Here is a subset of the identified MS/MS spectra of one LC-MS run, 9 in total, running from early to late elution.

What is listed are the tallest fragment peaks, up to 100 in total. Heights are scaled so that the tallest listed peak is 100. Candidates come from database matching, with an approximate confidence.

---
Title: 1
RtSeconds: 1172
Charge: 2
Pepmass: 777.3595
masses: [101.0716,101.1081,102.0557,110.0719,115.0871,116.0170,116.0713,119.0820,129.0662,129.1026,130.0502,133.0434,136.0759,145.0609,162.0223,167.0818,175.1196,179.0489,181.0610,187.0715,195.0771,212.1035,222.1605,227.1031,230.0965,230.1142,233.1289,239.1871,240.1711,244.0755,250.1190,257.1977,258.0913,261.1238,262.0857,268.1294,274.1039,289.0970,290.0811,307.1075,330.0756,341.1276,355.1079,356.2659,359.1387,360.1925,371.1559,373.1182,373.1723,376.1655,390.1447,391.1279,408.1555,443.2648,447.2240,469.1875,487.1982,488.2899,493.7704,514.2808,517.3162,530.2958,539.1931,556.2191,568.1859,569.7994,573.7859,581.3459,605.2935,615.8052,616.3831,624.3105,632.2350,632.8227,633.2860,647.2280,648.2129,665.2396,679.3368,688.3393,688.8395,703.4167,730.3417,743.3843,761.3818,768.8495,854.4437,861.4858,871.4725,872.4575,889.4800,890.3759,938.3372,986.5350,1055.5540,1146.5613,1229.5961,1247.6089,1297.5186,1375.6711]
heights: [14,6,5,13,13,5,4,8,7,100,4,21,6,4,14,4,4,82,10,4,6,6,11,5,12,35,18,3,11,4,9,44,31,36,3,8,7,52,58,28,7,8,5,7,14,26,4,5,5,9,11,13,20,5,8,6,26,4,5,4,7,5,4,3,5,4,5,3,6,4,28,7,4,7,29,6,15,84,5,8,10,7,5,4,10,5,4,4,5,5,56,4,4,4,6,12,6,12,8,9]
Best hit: KKPYVSGEPC[+57.0215]TQC[+57.0215]
Reliability: 99%
Elemental formula: C65H104N18O22S2
Explained peaks:
m/z 665.2396: y5
m/z 179.0489: y1
m/z 290.0811: y2-NH3
m/z 889.4800: b8
m/z 289.0970: y2-H2O
m/z 257.1977: b2
m/z 261.1238: int(PY)
m/z 230.1142: int(TQ)
m/z 258.0913: int(PC[+57.0215])
m/z 633.2860: int(PYVSGE)
m/z 616.3831: b5
m/z 307.1075: y2
m/z 487.1982: int(PC[+57.0215]TQ)
m/z 360.1925: int(PYV)
m/z 133.0434: C(cam) immonium
m/z 408.1555: y3
m/z 233.1289: int(PY-CO)
m/z 648.2129: y5-NH3
m/z 101.0716: Q immonium
m/z 359.1387: int(PC[+57.0215]T)
m/z 391.1279: y3-NH3
m/z 1247.6089: b11
m/z 230.0965: int(PC[+57.0215]-CO)
m/z 1146.5613: b10
m/z 240.1711: b2-NH3
m/z 390.1447: y3-H2O
m/z 688.8395: b12 2+ isotope
m/z 1375.6711: b12
m/z 1297.5186: y11
m/z 688.3393: b12 2+
m/z 341.1276: int(PC[+57.0215]T-H2O)
m/z 447.2240: int(PYVS)
m/z 624.3105: b11 2+
m/z 703.4167: b6
m/z 274.1039: int(SGE)
m/z 517.3162: b4
m/z 1229.5961: b11-H2O
m/z 212.1035: int(TQ-H2O)
m/z 101.1081: a1
m/z 136.0759: Y immonium
m/z 647.2280: y5-H2O
m/z 568.1859: y4
m/z 102.0557: E immonium
m/z 871.4725: b8-H2O
m/z 227.1031: int(EP)
m/z 679.3368: b12-H2O 2+
m/z 768.8495: precursor-NH3 2+
m/z 872.4575: b8-NH3
m/z 493.7704: b9 2+
m/z 373.1723: int(VSGE)
m/z 573.7859: b10 2+
m/z 371.1559: int(SGEP)
m/z 244.0755: int(C[+57.0215]T-H2O)
m/z 938.3372: y8
m/z 488.2899: int(KPYV)
m/z 986.5350: b9
m/z 861.4858: a8
m/z 187.0715: int(GE)
m/z 145.0609: int(SG)
m/z 262.0857: int(C[+57.0215]T)
m/z 239.1871: b2-H2O

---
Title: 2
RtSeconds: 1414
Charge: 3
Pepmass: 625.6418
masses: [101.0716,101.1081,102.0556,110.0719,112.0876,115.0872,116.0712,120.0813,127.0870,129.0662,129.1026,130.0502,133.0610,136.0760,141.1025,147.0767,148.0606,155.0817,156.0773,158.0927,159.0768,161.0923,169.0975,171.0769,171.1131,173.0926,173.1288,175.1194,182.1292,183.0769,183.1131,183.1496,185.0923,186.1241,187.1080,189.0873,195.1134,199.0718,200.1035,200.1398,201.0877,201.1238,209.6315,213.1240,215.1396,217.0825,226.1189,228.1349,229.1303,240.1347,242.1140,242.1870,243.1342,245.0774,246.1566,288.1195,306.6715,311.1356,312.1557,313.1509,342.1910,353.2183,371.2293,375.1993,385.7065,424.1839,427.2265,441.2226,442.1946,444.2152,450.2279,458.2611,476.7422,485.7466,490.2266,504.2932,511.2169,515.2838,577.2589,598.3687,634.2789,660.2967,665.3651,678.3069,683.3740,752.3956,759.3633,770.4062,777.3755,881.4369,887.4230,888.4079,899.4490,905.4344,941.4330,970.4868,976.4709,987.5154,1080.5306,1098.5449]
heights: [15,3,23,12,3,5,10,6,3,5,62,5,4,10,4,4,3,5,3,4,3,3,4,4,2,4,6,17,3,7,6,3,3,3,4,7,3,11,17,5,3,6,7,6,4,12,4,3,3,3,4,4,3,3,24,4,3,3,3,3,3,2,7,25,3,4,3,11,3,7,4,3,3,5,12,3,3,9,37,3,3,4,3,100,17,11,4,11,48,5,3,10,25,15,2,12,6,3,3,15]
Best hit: KLESGPASEAQVTSDEAR
Reliability: 99%
Elemental formula: C76H127N23O32
Explained peaks:
m/z 678.3069: y6
m/z 777.3755: y7
m/z 577.2589: y5
m/z 375.1993: y3
m/z 899.4490: b9
m/z 246.1566: y2
m/z 102.0556: E immonium
m/z 683.3740: b7
m/z 200.1035: int(AQ)
m/z 175.1194: y1
m/z 905.4344: y8
m/z 1098.5449: b11
m/z 101.0716: Q immonium
m/z 490.2266: y4
m/z 970.4868: b10
m/z 217.0825: int(ES)
m/z 199.0718: int(ES-H2O)
m/z 770.4062: b8
m/z 441.2226: b9-H2O 2+
m/z 752.3956: b8-H2O
m/z 888.4079: y8-NH3
m/z 515.2838: b5
m/z 444.2152: y8-H2O 2+
m/z 371.2293: b3
m/z 183.0769: int(EA-H2O)
m/z 189.0873: int(TS)
m/z 183.1131: int(VT-H2O)
m/z 173.1288: int(VT-CO)
m/z 201.1238: int(VT)
m/z 976.4709: y9
m/z 881.4369: b9-H2O
m/z 485.7466: b10 2+
m/z 200.1398: int(QV-CO)
m/z 155.0817: int(GP)
m/z 141.1025: int(PA-CO)
m/z 660.2967: y6-H2O
m/z 215.1396: int(LE-CO)
m/z 173.0926: int(EA-CO)
m/z 450.2279: b9 2+
m/z 169.0975: int(PA)
m/z 288.1195: int(ASE)
m/z 171.0769: int(TS-H2O)
m/z 158.0927: y1-NH3
m/z 226.1189: int(GPA)
m/z 242.1870: b2
m/z 759.3633: y7-H2O
m/z 242.1140: int(SGP)
m/z 243.1342: int(LE)
m/z 201.0877: int(EA)
m/z 313.1509: int(SGPA)
m/z 229.1303: y2-NH3
m/z 1080.5306: b11-H2O
m/z 159.0768: int(AS)
m/z 342.1910: b7 2+
m/z 161.0923: int(TS-CO)
m/z 306.6715: b6 2+
m/z 228.1349: int(QV)
m/z 476.7422: b10-H2O 2+
m/z 127.0870: int(GP-CO)
m/z 245.0774: int(DE)
m/z 112.0876: R-NH3 immonium
m/z 887.4230: y8-H2O
m/z 458.2611: b4
m/z 101.1081: a1
m/z 385.7065: b8 2+
m/z 665.3651: b7-H2O
m/z 353.2183: b3-H2O

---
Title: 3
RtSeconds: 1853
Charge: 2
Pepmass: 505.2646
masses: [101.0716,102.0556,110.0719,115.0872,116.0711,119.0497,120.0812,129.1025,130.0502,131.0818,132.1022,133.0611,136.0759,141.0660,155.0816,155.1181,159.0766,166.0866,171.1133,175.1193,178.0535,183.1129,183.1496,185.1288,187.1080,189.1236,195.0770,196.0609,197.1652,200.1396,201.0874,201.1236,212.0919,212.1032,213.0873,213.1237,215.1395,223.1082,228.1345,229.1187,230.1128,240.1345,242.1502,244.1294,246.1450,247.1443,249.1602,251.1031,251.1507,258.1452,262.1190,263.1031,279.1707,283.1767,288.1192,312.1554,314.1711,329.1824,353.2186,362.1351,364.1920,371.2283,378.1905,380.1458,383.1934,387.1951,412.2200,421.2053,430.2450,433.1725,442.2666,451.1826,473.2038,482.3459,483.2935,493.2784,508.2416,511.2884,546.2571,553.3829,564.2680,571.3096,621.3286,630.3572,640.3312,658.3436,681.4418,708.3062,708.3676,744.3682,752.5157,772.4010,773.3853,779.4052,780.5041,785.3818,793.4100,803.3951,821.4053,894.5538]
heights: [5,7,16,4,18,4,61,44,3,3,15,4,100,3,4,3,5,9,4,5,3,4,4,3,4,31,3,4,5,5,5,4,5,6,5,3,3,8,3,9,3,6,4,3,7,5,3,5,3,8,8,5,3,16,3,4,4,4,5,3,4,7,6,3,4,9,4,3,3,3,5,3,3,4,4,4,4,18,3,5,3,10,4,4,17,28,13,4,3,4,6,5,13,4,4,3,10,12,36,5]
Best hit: KEIAESYLG
Reliability: 99%
Elemental formula: C45H72N10O16
Explained peaks:
m/z 136.0759: Y immonium
m/z 821.4053: b7
m/z 189.1236: y2
m/z 658.3436: b6
m/z 640.3312: b6-H2O
m/z 803.3951: b7-H2O
m/z 793.4100: a7
m/z 571.3096: b5
m/z 258.1452: b2
m/z 371.2283: b3
m/z 102.0556: E immonium
m/z 240.1345: b2-H2O
m/z 442.2666: b4
m/z 353.2186: b3-H2O
m/z 171.1133: y2-H2O
m/z 314.1711: int(EIA)
m/z 213.1237: b4-NH3 2+
m/z 451.1826: int(AESY)
m/z 421.2053: y4-H2O
m/z 288.1192: int(AES)
m/z 362.1351: int(ESY-H2O)
m/z 380.1458: int(ESY)

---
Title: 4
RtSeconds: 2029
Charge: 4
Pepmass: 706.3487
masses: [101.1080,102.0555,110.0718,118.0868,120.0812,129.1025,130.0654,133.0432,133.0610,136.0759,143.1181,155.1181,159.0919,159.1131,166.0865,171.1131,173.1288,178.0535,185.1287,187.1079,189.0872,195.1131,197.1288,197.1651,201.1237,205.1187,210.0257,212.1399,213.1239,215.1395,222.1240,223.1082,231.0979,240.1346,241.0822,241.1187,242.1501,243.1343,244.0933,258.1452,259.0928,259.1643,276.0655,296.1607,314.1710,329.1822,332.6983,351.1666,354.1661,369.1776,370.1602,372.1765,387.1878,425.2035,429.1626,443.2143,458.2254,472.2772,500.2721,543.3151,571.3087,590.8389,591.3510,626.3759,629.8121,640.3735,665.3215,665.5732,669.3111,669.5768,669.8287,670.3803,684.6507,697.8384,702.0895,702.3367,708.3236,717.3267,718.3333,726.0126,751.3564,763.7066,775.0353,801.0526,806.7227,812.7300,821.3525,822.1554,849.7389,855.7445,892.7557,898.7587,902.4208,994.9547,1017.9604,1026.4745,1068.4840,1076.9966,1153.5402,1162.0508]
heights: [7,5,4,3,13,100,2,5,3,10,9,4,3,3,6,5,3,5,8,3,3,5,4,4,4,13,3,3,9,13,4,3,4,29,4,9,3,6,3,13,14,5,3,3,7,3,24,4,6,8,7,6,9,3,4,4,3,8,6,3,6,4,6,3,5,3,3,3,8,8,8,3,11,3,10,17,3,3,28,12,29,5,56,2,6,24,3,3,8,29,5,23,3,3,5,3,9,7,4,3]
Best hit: KEEIAVTGSGC[+57.0215]FRETSYNESRVRF
Reliability: 90%
Elemental formula: C120H188N36O41S
Explained peaks:
m/z 775.0353: y20 3+
m/z 751.3564: y19 3+
m/z 855.7445: y22 3+
m/z 240.1346: b2-H2O
m/z 718.3333: y18 3+
m/z 332.6983: y5 2+
m/z 812.7300: y21 3+
m/z 898.7587: y23 3+
m/z 702.3367: precursor-NH3 4+ isotope
m/z 259.0928: int(EE)
m/z 215.1395: int(EI-CO)
m/z 120.0812: F immonium
m/z 258.1452: b2
m/z 684.6507: y17 3+
m/z 702.0895: precursor-NH3 4+
m/z 136.0759: Y immonium
m/z 387.1878: b3
m/z 143.1181: int(AV-CO)
m/z 1068.4840: y18-NH3 2+
m/z 241.1187: b2-NH3
m/z 472.2772: a4
m/z 185.1287: int(IA)
m/z 369.1776: b3-H2O
m/z 370.1602: b3-NH3
m/z 314.1710: int(EIA)
m/z 101.1080: a1
m/z 1076.9966: y18 2+
m/z 243.1343: int(EI)
m/z 354.1661: int(EEI-H2O)
m/z 571.3087: b5
m/z 372.1765: int(EEI)
m/z 500.2721: b4
m/z 166.0865: y1
m/z 171.1131: int(AV)
m/z 133.0432: C(cam) immonium
m/z 1017.9604: y17-NH3 2+
m/z 629.8121: y10 2+
m/z 102.0555: E immonium
m/z 231.0979: int(ET)
m/z 443.2143: int(EEIA)
m/z 201.1237: int(VT)
m/z 1153.5402: y20-NH3 2+
m/z 241.0822: int(EE-H2O)
m/z 173.1288: int(VT-CO)
m/z 670.3803: b6
m/z 1026.4745: y17 2+
m/z 296.1607: int(EIA-H2O)
m/z 1162.0508: y20 2+
m/z 189.0872: int(TS)
m/z 543.3151: a5
m/z 244.0933: int(NE)
m/z 329.1822: int(AVTG)

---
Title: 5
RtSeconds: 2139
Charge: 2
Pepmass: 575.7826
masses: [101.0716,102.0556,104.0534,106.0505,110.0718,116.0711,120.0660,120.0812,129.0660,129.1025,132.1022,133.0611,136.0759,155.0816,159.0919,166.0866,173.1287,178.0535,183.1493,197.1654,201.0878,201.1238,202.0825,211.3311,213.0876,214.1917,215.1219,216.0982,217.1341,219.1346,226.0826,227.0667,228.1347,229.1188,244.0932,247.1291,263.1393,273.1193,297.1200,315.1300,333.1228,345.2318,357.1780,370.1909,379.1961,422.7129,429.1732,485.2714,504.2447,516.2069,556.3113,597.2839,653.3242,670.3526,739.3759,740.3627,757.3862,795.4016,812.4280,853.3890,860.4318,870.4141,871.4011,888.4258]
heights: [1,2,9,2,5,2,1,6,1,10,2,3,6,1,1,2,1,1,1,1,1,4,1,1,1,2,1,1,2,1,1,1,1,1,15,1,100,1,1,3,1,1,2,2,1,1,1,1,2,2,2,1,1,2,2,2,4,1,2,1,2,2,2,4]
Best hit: KINEANSMPF
Reliability: 99%
Elemental formula: C50H79N13O16S
Explained peaks:
m/z 263.1393: y2
m/z 244.0932: int(NE)
m/z 104.0534: M immonium
m/z 120.0812: F immonium
m/z 757.3862: b7
m/z 888.4258: b8
m/z 315.1300: int(NEA)
m/z 166.0866: y1
m/z 102.0556: E immonium
m/z 739.3759: b7-H2O
m/z 871.4011: b8-NH3
m/z 556.3113: b5
m/z 670.3526: b6
m/z 870.4141: b8-H2O
m/z 370.1909: b7-H2O 2+
m/z 860.4318: a8
m/z 740.3627: b7-NH3
m/z 357.1780: int(INE)
m/z 214.1917: a2
m/z 379.1961: b7 2+
m/z 216.0982: int(NE-CO)
m/z 485.2714: b4
m/z 333.1228: int(NSM)
m/z 273.1193: int(ANS)
m/z 429.1732: int(NEAN)
m/z 297.1200: int(NEA-H2O)
m/z 226.0826: int(NE-H2O)
m/z 202.0825: int(NS)
m/z 228.1347: int(IN)
m/z 201.0878: int(EA)
m/z 653.3242: b6-NH3

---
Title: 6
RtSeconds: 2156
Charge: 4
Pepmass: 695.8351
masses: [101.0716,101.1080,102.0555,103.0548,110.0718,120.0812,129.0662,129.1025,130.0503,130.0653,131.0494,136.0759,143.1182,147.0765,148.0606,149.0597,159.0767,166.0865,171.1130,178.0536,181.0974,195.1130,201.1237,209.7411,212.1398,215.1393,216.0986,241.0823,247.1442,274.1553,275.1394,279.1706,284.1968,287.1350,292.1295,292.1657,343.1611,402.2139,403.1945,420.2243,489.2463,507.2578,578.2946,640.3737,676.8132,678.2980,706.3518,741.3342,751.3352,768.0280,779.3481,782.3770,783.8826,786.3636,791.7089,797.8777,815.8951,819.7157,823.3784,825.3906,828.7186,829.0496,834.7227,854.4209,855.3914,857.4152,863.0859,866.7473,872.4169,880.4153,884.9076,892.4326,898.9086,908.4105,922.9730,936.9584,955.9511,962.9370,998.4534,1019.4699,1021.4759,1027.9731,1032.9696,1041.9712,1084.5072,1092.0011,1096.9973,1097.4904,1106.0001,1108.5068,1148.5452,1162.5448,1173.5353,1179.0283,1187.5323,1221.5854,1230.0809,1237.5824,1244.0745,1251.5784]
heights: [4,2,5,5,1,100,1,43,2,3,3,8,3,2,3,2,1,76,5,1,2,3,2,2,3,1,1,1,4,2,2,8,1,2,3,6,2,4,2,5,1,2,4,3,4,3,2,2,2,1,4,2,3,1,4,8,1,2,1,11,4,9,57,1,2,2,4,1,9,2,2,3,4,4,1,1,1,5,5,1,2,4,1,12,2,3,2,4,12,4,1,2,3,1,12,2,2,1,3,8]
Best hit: KYQSAQSDLESTQRESRGYSAEIF
Reliability: 99%
Elemental formula: C118H182N34O44
Explained peaks:
m/z 120.0812: F immonium
m/z 166.0865: y1
m/z 834.7227: b22 3+
m/z 872.4169: b23 3+
m/z 136.0759: Y immonium
m/z 279.1706: y2
m/z 1251.5784: b22 2+
m/z 292.1657: b2
m/z 420.2243: b3
m/z 102.0555: E immonium
m/z 791.7089: b21 3+
m/z 402.2139: b3-H2O
m/z 908.4105: b8
m/z 101.0716: Q immonium
m/z 578.2946: b5
m/z 292.1295: int(YQ)
m/z 101.1080: a1
m/z 274.1553: b2-H2O
m/z 275.1394: b2-NH3
m/z 880.4153: y15 2+
m/z 507.2578: b4
m/z 403.1945: b3-NH3
m/z 287.1350: int(QSA)
m/z 706.3518: b6
m/z 815.8951: y14 2+
m/z 489.2463: b4-H2O
m/z 786.3636: y7
m/z 768.0280: b20 3+
m/z 936.9584: y16 2+
m/z 216.0986: int(QS)
m/z 159.0767: int(SA)

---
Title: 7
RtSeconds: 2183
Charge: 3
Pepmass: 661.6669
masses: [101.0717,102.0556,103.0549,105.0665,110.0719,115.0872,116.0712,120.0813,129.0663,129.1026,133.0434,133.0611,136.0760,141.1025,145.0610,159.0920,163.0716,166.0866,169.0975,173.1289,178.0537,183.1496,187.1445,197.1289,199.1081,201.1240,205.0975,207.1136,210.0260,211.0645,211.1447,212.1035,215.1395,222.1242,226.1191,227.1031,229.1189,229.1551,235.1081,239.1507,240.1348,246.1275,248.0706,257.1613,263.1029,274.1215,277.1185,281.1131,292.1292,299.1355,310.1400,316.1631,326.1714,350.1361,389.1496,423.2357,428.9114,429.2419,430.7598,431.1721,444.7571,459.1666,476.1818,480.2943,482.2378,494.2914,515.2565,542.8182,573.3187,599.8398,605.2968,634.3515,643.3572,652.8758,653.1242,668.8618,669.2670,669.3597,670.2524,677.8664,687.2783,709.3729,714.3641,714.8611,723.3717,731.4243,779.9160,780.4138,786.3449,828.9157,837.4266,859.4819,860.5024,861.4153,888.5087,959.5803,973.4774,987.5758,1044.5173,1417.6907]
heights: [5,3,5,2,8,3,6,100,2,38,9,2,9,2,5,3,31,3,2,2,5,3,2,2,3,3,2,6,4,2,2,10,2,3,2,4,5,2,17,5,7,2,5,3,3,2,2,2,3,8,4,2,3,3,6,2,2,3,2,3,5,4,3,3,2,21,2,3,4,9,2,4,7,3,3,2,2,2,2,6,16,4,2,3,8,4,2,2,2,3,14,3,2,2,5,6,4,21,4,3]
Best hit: KQYGGRVVVPNSC[+57.0215]LDFSG
Reliability: 99%
Elemental formula: C86H135N25O27S
Explained peaks:
m/z 120.0813: F immonium
m/z 163.0716: y2
m/z 987.5758: b9
m/z 494.2914: b9 2+
m/z 235.1081: int(FS)
m/z 687.2783: int(PNSC[+57.0215]LD)
m/z 837.4266: b15 2+
m/z 212.1035: int(PN)
m/z 136.0760: Y immonium
m/z 133.0434: C(cam) immonium
m/z 599.8398: b11 2+
m/z 299.1355: int(PNS)
m/z 723.3717: b13 2+
m/z 643.3572: b12 2+
m/z 240.1348: b2-NH3
m/z 389.1496: int(C[+57.0215]LD)
m/z 959.5803: a9
m/z 207.1136: int(FS-CO)
m/z 888.5087: b8
m/z 101.0717: Q immonium
m/z 239.1507: b2-H2O
m/z 444.7571: b8 2+
m/z 145.0610: y2-H2O
m/z 229.1189: int(LD)
m/z 248.0706: int(SC[+57.0215])
m/z 310.1400: y3
m/z 459.1666: int(PNSC[+57.0215])
m/z 634.3515: b12-H2O 2+
m/z 714.8611: b13-NH3 2+
m/z 201.1240: int(LD-CO)
m/z 292.1292: y3-H2O
m/z 263.1029: int(DF)
m/z 476.1818: int(SC[+57.0215]LD)
m/z 257.1613: b2
m/z 542.8182: b10 2+
m/z 828.9157: b15-NH3 2+
m/z 350.1361: int(DFS)
m/z 274.1215: int(C[+57.0215]L)
m/z 714.3641: b13-H2O 2+
m/z 780.4138: b14 2+ isotope
m/z 246.1275: int(C[+57.0215]L-CO)
m/z 197.1289: int(VP)
m/z 779.9160: b14 2+

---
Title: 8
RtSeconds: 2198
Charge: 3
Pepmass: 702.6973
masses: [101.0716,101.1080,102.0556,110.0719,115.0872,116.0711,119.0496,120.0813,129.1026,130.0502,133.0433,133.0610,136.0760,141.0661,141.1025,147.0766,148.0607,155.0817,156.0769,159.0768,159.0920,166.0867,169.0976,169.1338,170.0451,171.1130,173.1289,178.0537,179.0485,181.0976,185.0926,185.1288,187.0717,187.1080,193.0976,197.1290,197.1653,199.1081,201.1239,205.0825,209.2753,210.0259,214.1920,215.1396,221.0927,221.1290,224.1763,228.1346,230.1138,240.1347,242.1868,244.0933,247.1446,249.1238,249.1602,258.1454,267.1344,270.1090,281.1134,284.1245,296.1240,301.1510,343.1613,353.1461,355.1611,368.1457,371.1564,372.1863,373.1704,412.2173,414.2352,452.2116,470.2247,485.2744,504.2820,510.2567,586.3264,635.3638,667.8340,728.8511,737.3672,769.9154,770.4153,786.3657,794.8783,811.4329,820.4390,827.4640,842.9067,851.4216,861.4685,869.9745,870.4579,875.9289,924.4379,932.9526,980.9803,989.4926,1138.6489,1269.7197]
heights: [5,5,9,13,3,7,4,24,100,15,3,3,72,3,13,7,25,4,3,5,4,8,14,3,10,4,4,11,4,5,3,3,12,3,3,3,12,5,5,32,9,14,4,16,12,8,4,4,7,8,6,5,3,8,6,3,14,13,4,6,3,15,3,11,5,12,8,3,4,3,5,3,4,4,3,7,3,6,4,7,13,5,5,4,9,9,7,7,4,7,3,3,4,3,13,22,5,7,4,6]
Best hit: KEDVLVTRNLTPGDTVYGE
Reliability: 99%
Elemental formula: C91H148N24O33
Explained peaks:
m/z 136.0760: Y immonium
m/z 205.0825: y2
m/z 148.0607: y1
m/z 130.0502: y1-H2O
m/z 270.1090: int(PGD)
m/z 368.1457: y3
m/z 187.0717: y2-H2O
m/z 102.0556: E immonium
m/z 811.4329: b15-H2O 2+
m/z 371.1564: int(TPGD)
m/z 240.1347: b2-H2O
m/z 989.4926: y18 2+
m/z 820.4390: b15 2+
m/z 1269.7197: b11
m/z 635.3638: b11 2+
m/z 355.1611: b3-H2O
m/z 770.4153: b14 2+ isotope
m/z 101.1080: a1
m/z 980.9803: y18-NH3 2+
m/z 769.9154: b14 2+
m/z 373.1704: b3
m/z 470.2247: int(PGDTV)
m/z 869.9745: b16 2+
m/z 258.1454: b2

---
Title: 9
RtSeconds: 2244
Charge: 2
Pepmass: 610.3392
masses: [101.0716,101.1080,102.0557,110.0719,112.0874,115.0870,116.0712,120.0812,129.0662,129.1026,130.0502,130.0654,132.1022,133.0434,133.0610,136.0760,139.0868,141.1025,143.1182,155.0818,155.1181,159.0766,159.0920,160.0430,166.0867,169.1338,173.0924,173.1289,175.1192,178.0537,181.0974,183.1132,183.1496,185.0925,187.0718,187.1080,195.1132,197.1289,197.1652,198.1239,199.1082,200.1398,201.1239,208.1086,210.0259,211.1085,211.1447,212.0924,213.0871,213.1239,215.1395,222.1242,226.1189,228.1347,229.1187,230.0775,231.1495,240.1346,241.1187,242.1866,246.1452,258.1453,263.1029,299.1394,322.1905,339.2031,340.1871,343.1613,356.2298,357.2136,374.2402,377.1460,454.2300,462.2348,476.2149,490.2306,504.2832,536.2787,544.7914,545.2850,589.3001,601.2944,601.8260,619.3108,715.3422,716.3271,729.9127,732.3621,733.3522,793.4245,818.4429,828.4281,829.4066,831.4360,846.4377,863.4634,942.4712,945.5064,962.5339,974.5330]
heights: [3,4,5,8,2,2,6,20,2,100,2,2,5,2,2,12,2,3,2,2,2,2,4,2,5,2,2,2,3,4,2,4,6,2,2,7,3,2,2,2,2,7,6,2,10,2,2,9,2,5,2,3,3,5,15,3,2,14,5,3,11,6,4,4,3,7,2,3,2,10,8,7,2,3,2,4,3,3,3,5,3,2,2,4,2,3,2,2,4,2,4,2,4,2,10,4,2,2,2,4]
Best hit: KEVFDNLKNL
Reliability: 99%
Elemental formula: C55H90N14O17
Explained peaks:
m/z 120.0812: F immonium
m/z 229.1187: y2-NH3
m/z 240.1346: b2-H2O
m/z 246.1452: y2
m/z 846.4377: b7
m/z 357.2136: b3
m/z 374.2402: y3
m/z 377.1460: int(FDN)
m/z 339.2031: b3-H2O
m/z 258.1453: b2
m/z 228.1347: y2-H2O
m/z 241.1187: b2-NH3
m/z 102.0557: E immonium
m/z 132.1022: y1
m/z 863.4634: y7
m/z 829.4066: b7-NH3
m/z 619.3108: b5
m/z 733.3522: b6
m/z 490.2306: int(FDNL)
m/z 101.1080: a1
m/z 818.4429: a7
m/z 974.5330: b8
m/z 343.1613: int(DNL)
m/z 716.3271: b6-NH3
m/z 544.7914: b9 2+
m/z 504.2832: b4
m/z 536.2787: b9-NH3 2+
m/z 340.1871: b3-NH3
m/z 601.2944: b5-H2O
m/z 962.5339: y8
m/z 356.2298: y3-H2O
m/z 715.3422: b6-H2O
m/z 601.8260: precursor-NH3 2+
m/z 476.2149: int(VFDN)
m/z 828.4281: b7-H2O
m/z 945.5064: y8-NH3

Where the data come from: Sample species: Macrostomum lignano. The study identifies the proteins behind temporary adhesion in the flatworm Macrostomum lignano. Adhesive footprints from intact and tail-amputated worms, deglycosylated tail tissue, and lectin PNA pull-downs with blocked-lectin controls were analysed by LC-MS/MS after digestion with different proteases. The sample: strain: DV1; material: tail tissue; extract: deglycosylated. Cleavage enzyme: Lys-N. Spectra were acquired by HCD fragmentation; the instrument was Q Exactive.